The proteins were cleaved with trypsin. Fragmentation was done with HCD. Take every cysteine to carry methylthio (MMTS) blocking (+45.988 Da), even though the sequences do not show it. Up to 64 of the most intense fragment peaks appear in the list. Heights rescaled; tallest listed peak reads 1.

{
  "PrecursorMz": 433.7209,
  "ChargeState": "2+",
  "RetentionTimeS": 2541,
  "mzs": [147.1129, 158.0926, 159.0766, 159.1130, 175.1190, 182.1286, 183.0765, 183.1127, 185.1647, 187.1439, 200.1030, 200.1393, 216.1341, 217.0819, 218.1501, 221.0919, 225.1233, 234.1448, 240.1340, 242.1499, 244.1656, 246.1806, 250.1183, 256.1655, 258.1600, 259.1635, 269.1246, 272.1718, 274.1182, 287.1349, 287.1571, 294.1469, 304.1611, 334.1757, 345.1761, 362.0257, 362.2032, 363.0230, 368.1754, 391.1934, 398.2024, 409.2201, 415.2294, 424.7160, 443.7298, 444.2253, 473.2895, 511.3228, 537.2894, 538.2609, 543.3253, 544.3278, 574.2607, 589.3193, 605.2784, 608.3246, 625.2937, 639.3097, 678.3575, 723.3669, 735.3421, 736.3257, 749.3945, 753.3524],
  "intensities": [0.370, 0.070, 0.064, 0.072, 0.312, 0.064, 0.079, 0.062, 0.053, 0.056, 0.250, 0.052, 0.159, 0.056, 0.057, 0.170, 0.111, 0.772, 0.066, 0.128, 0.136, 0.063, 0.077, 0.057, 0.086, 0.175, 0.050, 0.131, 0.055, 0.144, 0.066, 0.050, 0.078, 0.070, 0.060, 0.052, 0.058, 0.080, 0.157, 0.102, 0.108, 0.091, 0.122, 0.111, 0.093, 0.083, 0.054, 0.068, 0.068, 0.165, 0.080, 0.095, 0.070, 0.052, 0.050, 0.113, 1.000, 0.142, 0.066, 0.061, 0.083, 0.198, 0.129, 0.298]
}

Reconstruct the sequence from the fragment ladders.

Since the precursor at m/z 433.7209 has charge 2+, its neutral mass is 865.427 Da.

y series, C-terminal residue first, counted from water plus a proton (19.018):
y1 175.1190: +156.1012 = R
y2 304.1611: +129.0421 = E
y3 391.1934: +87.0323 = S
y4 538.2609: +147.0675 = F
y5 625.2937: +87.0328 = S
y6 753.3524: +128.0587 = Q
The gap from the last y ion to the whole peptide (MH+) is 113.08, which corresponds to L/I

For the matched peptide, IQSFSER, the calculated mass is 865.429 Da. The ladders do not distinguish L from I.

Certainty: confident
Ions assigned: y1 +R (175.1190) | y2 +E (304.1611) | y3 +S (391.1934) | y4 +F (538.2609) | y5 +S (625.2937) | y6 +Q (753.3524) | b2 +IQ (242.1499) | y1-NH3 (158.0926) | y2-NH3 (287.1349) | y6-H2O (735.3421) | y6-NH3 (736.3257) | y6-H2O 2+ (368.1754) | b2-NH3 (225.1233) | prec-H2O 2+ (424.7160)